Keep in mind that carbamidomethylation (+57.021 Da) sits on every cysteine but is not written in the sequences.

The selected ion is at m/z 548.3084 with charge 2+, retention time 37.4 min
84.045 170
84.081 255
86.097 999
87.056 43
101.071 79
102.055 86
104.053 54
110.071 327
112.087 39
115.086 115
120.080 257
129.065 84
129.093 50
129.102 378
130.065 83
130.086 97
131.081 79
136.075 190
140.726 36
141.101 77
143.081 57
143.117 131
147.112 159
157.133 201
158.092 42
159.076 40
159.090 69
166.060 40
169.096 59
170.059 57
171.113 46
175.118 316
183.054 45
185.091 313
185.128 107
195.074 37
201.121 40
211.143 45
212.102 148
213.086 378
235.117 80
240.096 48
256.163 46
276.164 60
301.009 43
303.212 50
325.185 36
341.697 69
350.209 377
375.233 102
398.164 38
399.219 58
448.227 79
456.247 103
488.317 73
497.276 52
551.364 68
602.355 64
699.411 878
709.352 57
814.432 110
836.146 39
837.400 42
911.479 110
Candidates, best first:
#1 LAPDPNIVTR (confidence 99%)
Formula: C48H82N14O15 | Theoretical neutral mass: 1094.6084 Da | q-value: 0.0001 | Protein: ADP/GDP-polyphosphate phosphotransferase (NITMOv2_3951, A0A0K2GHC4) | Position in protein: 318-327 | Species: Nitrospira moscoviensis | Order not fixed by the main ion series: L1-A2
Labelled peaks: 86.10 -> immonium L/I | 699.41 -> y6 | 213.09 -> internal PD | 350.21 -> y6(2+) | 175.12 -> y1 | 185.09 -> internal PD-CO | 157.13 -> a2 | 212.10 -> internal PN | 814.43 -> y7 | 911.48 -> y8 | 185.13 -> b2 | 456.25 -> y8(2+) | 375.23 -> y3 | 141.10 -> internal AP-CO | 488.32 -> y4 | 341.70 -> y6-NH3(2+) | 602.36 -> y5 | 276.16 -> y2 | 169.10 -> internal AP | 87.06 -> immonium N | 158.09 -> y1-NH3 | 201.12 -> internal VT | 112.09 -> immonium R-NH3 | 325.19 -> internal PNI

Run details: The sample was taken from Nitrospira moscoviensis. The sample: run type: fraction series; strain: M-1; genome: NZ_CP011801.1; material: cells; medium: NOB mineral salts medium with nitrite; setting: membrane bioreactor, steady state; extract: soluble protein fraction, high pH reversed-phase fractionated; fraction: high pH fraction 4. Cleaved with trypsin. Spectra were acquired on Q Exactive.